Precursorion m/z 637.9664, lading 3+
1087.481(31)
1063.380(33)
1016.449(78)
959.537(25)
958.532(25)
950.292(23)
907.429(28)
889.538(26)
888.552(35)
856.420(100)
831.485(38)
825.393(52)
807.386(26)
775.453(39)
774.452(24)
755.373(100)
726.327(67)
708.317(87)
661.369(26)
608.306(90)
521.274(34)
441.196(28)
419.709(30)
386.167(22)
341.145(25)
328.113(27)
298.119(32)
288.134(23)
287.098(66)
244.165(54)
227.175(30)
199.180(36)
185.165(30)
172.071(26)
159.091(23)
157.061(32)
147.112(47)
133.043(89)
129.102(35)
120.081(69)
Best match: LPDDPTSVAC[Carbamidomethyl]TFSC[Carbamidomethyl]TLK
Posterior probability: 99%
Precursor error: +1.0 ppm
Backbone bonds with an ion: 9 of 16
Protein match: Coatomer subunit gamma (LOC116298365, A0A6P8I446)
Location: 720-736
Observed mass: 1910.877 Da
Order not shown by the fragments: L1-D4, P5-S7, C14-L16
Ions assigned:
1087.481(31) y9
1063.380(33) unassigned
1016.449(78) y8
959.537(25) unassigned
958.532(25) unassigned
950.292(23) unassigned
907.429(28) unassigned
889.538(26) unassigned
888.552(35) unassigned
856.420(100) y7
831.485(38) unassigned
825.393(52) b8
807.386(26) b8-H2O
775.453(39) unassigned
774.452(24) unassigned
755.373(100) y6
726.327(67) b7
708.317(87) b7-H2O
661.369(26) unassigned
608.306(90) y5
521.274(34) y4
441.196(28) b4
419.709(30) y7-H2O^2
386.167(22) unassigned
341.145(25) unassigned
328.113(27) int. PDD
298.119(32) unassigned
288.134(23) unassigned
287.098(66) unassigned
244.165(54) unassigned
227.175(30) unassigned
199.180(36) unassigned
185.165(30) unassigned
172.071(26) unassigned
159.091(23) unassigned
157.061(32) unassigned
147.112(47) y1
133.043(89) C(cam) immonium
129.102(35) y1-H2O
120.081(69) F immonium
Probable second peptide in the scan: GNDVIIMLVGNK [z=2] - 172.071 = b2 | 287.098 = b3 | 386.167 = b4 | 661.369 = y6 | 774.452 = y7

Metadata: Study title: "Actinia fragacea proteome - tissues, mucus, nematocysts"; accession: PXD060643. The sample comes from Actinia fragacea. Recorded for this sample: material: nematocysts; extract: SDT buffer protein extract, trypsin digest. Protein digestion was performed with trypsin. Run on Q Exactive HF.